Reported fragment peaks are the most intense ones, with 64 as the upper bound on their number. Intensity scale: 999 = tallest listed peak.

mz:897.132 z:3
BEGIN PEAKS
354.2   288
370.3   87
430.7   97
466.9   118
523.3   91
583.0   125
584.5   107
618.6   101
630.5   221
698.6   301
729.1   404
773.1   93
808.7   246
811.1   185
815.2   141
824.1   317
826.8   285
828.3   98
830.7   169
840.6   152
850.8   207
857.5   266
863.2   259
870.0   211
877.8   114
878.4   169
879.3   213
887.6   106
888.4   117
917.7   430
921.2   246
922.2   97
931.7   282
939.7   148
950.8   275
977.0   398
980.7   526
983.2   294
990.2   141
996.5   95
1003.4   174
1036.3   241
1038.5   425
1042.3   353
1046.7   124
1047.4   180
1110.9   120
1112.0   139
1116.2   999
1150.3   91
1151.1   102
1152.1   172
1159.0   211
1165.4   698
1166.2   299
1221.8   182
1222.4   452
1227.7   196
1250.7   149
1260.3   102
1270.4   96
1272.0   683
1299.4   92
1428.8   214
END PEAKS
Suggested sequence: VFIVC(cam)DDGM(ox)VKFGYVDVVIEQLK [0.99]
Mods: carbamidomethylation on C5 and oxidation on M9; Molecular formula: C123H193N27O36S2; Monoisotopic mass: 2688.3543 Da; Matched intensity: 35%; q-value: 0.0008; Organism: Trichococcus patagoniensis; Residues the ladder does not order: V1-F2, C5-D7, G8-Y14, V15-D16, V18-L22
Peaks accounted for: 729.1 is y6; 815.2 is b14-H2O++ or y21+++; 824.1 is b14++; 828.3 is y7; 921.2 is y16++; 931.7 is b16++; 980.7 is b17++; 1042.3 is y9; 1116.2 is y19++; 1165.4 is y20++; 1222.4 is y21++; 1272.0 is b22++

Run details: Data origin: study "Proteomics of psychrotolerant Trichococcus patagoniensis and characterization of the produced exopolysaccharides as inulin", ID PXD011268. Source species: Trichococcus patagoniensis. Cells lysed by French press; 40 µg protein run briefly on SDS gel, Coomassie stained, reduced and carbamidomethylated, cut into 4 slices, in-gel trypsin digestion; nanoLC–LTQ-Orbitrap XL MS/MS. Conditions of this sample: strain: DSM 18806T; material: cells; treatment: growth at 30 °C; extract: French press lysate, in-gel tryptic digest; fraction: gel slice a. Cleaved with trypsin. Method used for fragmentation: CID. The fragment scans are low resolution (about ±0.5 m/z).